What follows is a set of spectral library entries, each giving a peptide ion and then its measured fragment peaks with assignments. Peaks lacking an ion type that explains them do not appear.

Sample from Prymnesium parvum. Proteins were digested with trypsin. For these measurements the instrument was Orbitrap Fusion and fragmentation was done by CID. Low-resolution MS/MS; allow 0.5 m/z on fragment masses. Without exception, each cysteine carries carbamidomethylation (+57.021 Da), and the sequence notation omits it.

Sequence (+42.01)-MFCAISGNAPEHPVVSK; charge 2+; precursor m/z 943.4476
529.36/42 "y5"
534.24/13 "b4-18"
552.09/37 "b4"
665.36/30 "b5"
666.50/10 "y6"
752.33/17 "b6"
777.48/9 "y7-18 or b14^2+"
778.38/15 "y7-17"
892.55/74 "y8"
934.48/18 "precursor-18^2+"
963.65/31 "y9"
994.49/62 "b9"
1077.55/13 "y10"
1134.69/46 "y11"
1221.68/100 "y12"
1334.77/12 "y13"
1357.76/41 "b12"
1405.85/12 "y14"
1652.80/28 "b15"
Confidence: 0.99

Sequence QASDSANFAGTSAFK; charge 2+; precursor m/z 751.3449
294.18/8 "y2"
365.23/7 "y3"
385.07/7 "b4-17"
402.26/7 "b4"
452.26/10 "y4"
472.20/13 "b5-17"
553.24/10 "y5"
610.38/39 "y6"
611.41/8 "y6 13C"
657.19/11 "b7-17"
681.41/39 "y7"
742.33/100 "precursor-18^2+"
804.31/24 "b8-17"
828.40/10 "y8"
875.39/13 "b9-17"
892.33/5 "b9"
942.51/36 "y9"
943.48/8 "y9 13C"
1013.44/12 "y10"
1014.44/6 "y10 13C"
1033.45/7 "b11-17"
1302.65/15 "y13"
Confidence: 0.99

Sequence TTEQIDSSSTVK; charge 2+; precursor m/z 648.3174
202.98/15 "b2"
314.17/15 "b3-18"
332.14/8 "b3"
434.31/9 "y4"
460.19/17 "b4"
521.43/17 "y5"
538.36/16 "y10-18^2+"
547.27/24 "y10^2+"
555.36/10 "b5-18"
556.35/11 "b5-17"
573.27/19 "b5"
608.37/25 "y6"
609.28/8 "y6 13C"
639.29/100 "precursor-18^2+"
688.43/10 "b6"
723.38/91 "y7"
724.27/41 "y7 13C"
836.46/51 "y8"
837.37/11 "y8 13C"
964.63/32 "y9"
965.50/13 "y9 13C"
1093.51/32 "y10"
1094.55/19 "y10 13C"
1131.54/8 "b11-18"
Confidence: 0.99